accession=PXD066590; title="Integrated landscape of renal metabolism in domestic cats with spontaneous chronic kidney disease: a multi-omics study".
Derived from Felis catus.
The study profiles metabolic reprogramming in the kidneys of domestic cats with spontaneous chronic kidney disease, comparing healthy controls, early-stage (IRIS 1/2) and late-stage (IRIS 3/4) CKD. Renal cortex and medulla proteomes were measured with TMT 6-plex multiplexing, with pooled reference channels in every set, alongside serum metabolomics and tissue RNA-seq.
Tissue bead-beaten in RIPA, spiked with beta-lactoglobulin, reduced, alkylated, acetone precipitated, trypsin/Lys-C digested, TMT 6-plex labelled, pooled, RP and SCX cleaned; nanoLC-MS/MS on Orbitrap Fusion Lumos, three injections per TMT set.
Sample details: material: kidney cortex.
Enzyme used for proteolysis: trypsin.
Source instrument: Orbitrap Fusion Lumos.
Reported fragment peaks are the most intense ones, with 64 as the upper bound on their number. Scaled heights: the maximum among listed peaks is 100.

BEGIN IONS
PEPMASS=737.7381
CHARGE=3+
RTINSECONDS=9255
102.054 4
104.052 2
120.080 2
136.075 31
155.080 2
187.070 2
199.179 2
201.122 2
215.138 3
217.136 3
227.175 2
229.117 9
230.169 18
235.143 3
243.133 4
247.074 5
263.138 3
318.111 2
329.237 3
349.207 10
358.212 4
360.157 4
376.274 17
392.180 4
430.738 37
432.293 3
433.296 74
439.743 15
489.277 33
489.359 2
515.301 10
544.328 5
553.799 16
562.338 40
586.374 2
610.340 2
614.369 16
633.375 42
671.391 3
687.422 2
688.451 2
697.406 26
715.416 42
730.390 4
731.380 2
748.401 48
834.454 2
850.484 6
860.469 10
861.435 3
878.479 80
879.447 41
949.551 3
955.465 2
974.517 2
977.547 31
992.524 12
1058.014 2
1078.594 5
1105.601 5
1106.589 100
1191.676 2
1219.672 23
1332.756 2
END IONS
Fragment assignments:
376.274,y1 +K[TMT6plex]
433.296,y2 +G
562.338,y3 +E
633.375,y4 +A
748.401,y5 +D
879.447,y6 +M
992.524,y7 +L
1105.601,y8 +L
329.237,b1 +[TMT6plex]-V
515.301,b3 +GE
614.369,b4 +V
715.416,b5 +T
878.479,b6 +Y
977.547,b7 +V
1106.589,b8 +E
1219.672,b9 +L
1332.756,b10 +L
544.328,y3-H2O
730.390,y5-H2O
731.380,y5-NH3
861.435,y6-H2O
974.517,y7-H2O
697.406,b5-H2O
860.469,b6-H2O
586.374,a4
687.422,a5
850.484,a6
949.551,a7
1078.594,a8
1191.676,a9
187.070,internal GE
199.179,internal LL-CO
201.122,internal VT
215.138,internal EL-CO
227.175,internal LL
229.117,internal EV
235.143,internal YV-CO
243.133,internal EL
247.074,internal MD
263.138,internal YV
318.111,internal MDA
358.212,internal LLM
360.157,internal LMD
392.180,internal YVE
102.054,immonium E
104.052,immonium M
136.075,immonium Y
230.169,cleaved tag
Peptide call: [TMT6plex]-VGEVTYVELLMDAEGK[TMT6plex] [0.99]
Modified residues: a TMT 6/10/11-plex tag on the N-terminus and a TMT 6/10/11-plex tag on K16; Monoisotopic mass: 2210.1910 Da; Precursor error: +0.7 ppm; Share of listed intensity explained: 85%; Protein: RRM domain-containing protein (HNRNPM, A0ABI7ZIK1); Precursor neutral mass: 2210.192 Da; Order not fixed by the main ion series: G2-E3